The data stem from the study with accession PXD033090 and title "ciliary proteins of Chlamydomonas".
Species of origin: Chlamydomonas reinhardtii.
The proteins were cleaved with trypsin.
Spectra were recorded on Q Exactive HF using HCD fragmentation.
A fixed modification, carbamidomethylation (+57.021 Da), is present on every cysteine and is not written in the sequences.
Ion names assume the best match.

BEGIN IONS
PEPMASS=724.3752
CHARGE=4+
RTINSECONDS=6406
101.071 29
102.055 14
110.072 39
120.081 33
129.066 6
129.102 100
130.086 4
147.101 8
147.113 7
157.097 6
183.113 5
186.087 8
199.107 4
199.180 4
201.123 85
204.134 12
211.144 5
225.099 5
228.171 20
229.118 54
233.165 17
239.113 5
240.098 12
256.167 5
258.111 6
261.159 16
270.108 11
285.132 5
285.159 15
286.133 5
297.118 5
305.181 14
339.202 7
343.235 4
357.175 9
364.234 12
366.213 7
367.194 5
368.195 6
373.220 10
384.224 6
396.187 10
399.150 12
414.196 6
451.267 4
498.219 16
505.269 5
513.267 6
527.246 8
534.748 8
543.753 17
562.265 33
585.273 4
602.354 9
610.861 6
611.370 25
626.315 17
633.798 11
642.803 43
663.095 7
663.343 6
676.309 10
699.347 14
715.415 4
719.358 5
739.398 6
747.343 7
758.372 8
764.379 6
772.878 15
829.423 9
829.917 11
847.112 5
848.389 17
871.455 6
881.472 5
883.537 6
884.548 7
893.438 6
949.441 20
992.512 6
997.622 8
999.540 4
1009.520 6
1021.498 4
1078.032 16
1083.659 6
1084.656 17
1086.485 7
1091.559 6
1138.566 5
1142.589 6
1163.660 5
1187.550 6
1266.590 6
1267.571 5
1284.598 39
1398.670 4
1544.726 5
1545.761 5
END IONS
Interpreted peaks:
mz,ion
147.11,y1 +K
204.13,y2 +G
305.18,y3 +T
562.27,y5 +PC
676.31,y6 +N
747.34,y7 +A
848.39,y8 +T
949.44,y9 +T
1086.49,y10 +H
543.75,y10(2+)
1187.55,y11 +T
1284.60,y12 +P
642.80,y12(2+)
699.35,y13(2+) +L
772.88,y14(2+) +F
829.42,y15(2+) +I
1078.03,y20(2+)
229.12,b2 +VE
357.18,b3 +Q
414.20,b4 +G
513.27,b5 +V
1009.52,b10
505.27,b10(2+)
1138.57,b11 +E
129.10,y1-H2O
130.09,y1-NH3
534.75,y10-H2O(2+)
585.27,y11-H2O(2+)
1266.59,y12-H2O
1267.57,y12-NH3
633.80,y12-H2O(2+)
396.19,b4-H2O
992.51,b10-NH3
201.12,a2
157.10,int(GV)
186.09,int(QG)
199.11,int(PT)
211.14,int(LP)
228.17,int(VK)
233.17,int(IF-CO)
239.11,int(TH)
256.17,int(GVV)
261.16,int(IF)
270.11,int(PGD)
384.22,int(QGVV)
399.15,int(PGDE)
498.22,int(PGDEV)
101.07,imm(Q)
102.06,imm(E)
110.07,imm(H)
120.08,imm(F)
Candidates:
1. VEQGVVKPGDEVIFLPTHTTANPCTGK (confidence 0.99)
Mods: only the fixed ones
Monoisotopic mass: 2893.4644 Da
Precursor mass error: +2.5 ppm
Intensity explained: 71%
Bond coverage: 21 of 26
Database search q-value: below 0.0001
Order not fixed by the main ion series: V1-E2, V6-K7, P8-D10, P23-C24
Looks chimeric with: ILHSINALLVPTR [z=2] - b3 364.23, y3 373.22, b4 451.27, y8 883.54